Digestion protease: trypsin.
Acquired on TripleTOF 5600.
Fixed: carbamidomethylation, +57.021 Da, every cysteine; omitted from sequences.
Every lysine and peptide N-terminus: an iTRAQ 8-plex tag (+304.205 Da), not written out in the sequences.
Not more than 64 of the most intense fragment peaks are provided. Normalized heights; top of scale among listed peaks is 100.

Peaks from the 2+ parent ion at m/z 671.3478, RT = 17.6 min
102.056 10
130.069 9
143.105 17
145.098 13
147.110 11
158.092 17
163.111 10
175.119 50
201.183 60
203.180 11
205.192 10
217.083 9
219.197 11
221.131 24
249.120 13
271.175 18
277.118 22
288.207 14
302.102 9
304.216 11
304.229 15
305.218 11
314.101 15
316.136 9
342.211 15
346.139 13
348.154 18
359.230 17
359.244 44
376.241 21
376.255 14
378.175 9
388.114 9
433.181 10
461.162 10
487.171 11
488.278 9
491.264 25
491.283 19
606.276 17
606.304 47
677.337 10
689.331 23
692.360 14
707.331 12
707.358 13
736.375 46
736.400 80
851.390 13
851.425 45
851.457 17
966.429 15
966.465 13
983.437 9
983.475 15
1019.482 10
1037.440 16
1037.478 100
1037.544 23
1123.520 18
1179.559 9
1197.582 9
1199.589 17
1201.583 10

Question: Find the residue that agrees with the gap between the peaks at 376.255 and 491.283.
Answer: The separation is 115.028, consistent with aspartate (D) at residue mass 115.027.

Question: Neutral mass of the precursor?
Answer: 1340.681 Da, the result of (m/z minus 1.00728) times 2.

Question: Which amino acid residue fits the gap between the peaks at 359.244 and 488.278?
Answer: A difference of 129.034 is observed; it matches glutamate (E), residue mass 129.043.

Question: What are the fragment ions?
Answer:
175.119	y1
288.207	y2
359.244	y3
488.278	y4
736.400	y6
851.425	y7
966.465	y8
376.255	b1
491.283	b2
606.304	b3
707.358	b4
983.475	b6
158.092	y1-NH3
271.175	y2-NH3
342.211	y3-NH3
689.331	b4-H2O
102.056	imm(E)
305.218	cleaved tag

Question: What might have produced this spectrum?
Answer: ADDTFEALR - 99%

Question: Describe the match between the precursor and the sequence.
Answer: We calculate m/z 671.3512, so the error is -5.1 ppm.

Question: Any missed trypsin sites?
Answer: The peptide contains none.

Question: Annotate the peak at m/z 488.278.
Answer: Peak m/z 488.278 -> y4: the last 4 residues (EALR), charge 1+.